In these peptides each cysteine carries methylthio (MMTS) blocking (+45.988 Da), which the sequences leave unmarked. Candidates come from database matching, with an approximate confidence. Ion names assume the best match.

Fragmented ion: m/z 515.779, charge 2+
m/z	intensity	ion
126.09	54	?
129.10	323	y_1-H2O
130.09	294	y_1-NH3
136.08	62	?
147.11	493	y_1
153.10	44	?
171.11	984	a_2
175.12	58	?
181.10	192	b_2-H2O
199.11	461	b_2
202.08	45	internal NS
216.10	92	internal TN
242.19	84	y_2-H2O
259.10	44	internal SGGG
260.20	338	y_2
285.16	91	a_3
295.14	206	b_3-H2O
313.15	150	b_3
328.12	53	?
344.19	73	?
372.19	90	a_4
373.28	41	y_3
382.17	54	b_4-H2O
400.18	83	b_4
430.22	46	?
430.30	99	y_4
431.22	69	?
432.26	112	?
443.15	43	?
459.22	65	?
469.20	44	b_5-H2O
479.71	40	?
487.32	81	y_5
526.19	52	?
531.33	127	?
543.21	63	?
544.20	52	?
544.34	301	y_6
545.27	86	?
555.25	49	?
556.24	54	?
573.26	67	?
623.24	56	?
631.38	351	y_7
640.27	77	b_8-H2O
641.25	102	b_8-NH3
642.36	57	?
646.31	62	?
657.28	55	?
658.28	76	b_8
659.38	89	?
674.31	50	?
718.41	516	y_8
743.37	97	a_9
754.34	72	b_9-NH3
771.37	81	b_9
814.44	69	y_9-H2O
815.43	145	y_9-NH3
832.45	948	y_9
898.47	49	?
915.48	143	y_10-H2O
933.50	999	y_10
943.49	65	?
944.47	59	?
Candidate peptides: {"PTNSSGGGILK": 0.99}
Elemental formula: C43H75N13O16
Cleavages seen: 10 of 10
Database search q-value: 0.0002
Protein match: dynamin GTPase (AXG93_1838s1110, A0A176WGT2)
Taxon: Marchantia polymorpha
Termini: one end was not made by the enzyme

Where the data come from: Organism(s): Marchantia polymorpha. Digestion of the proteins employed trypsin. Mass spectrometer Orbitrap Exploris 480, fragmentation HCD.